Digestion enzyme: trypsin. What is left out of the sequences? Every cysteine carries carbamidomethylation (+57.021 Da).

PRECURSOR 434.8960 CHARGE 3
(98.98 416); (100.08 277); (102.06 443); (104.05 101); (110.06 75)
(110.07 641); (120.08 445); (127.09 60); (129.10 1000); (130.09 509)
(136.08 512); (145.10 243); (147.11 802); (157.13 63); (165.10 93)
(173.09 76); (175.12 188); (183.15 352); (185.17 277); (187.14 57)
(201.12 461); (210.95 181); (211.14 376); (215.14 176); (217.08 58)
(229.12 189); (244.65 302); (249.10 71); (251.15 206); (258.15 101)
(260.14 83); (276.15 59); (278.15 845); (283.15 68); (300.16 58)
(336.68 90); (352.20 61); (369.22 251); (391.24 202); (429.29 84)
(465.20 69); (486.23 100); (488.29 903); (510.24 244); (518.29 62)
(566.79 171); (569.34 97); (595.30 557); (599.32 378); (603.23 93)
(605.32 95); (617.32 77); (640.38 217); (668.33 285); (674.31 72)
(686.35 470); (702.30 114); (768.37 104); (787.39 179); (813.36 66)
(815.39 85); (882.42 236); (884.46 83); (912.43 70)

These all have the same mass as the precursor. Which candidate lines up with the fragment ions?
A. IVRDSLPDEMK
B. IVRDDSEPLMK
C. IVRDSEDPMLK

The answer is B.

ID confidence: confident, 99%
Matched peaks:
y1 147.11
y2 278.15
y3 391.24
y4 488.29
y4²⁺ 244.65
y10²⁺ 595.30
b5 599.32
b5²⁺ 300.16
b6 686.35
b7 815.39
b8 912.43
y1-H2O 129.10
y1-NH3 130.09
y2-H2O 260.14
b6-H2O 668.33
a2 185.17
a7 787.39
int. VRDD 486.23
immonium E 102.06
immonium M 104.05